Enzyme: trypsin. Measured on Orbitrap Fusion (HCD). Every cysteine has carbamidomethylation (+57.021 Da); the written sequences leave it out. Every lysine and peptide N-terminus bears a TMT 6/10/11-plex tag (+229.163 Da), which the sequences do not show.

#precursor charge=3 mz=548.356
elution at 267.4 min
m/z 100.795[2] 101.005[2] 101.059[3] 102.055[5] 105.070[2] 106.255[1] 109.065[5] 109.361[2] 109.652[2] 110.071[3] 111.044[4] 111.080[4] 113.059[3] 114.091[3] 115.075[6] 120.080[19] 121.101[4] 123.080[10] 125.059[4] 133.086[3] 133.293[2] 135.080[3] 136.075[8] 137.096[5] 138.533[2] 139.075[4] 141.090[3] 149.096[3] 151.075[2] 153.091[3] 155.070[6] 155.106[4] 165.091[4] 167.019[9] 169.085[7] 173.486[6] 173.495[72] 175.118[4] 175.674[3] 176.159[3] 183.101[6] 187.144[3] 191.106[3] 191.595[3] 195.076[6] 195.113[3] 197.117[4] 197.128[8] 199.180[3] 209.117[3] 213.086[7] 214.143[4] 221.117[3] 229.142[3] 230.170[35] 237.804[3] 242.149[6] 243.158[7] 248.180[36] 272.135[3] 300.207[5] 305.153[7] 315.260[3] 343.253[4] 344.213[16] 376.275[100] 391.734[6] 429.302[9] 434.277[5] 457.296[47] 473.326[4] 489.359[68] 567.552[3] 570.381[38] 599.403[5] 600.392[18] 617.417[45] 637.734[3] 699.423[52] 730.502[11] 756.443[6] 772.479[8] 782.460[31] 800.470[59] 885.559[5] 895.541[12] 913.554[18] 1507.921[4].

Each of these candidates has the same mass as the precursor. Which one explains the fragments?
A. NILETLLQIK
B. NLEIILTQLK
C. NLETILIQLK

A

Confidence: confident, 99%
Identified fragments: [(102.055, "immonium E"), (230.170, "whole tag"), (242.149, "int. LQ"), (344.213, "b1"), (376.275, "y1"), (429.302, "a2"), (457.296, "b2"), (489.359, "y2"), (570.381, "b3"), (599.403, "y3-H2O"), (600.392, "y3-NH3"), (617.417, "y3"), (699.423, "b4"), (730.502, "y4"), (772.479, "a5"), (782.460, "b5-H2O"), (800.470, "b5"), (885.559, "a6"), (895.541, "b6-H2O"), (913.554, "b6")]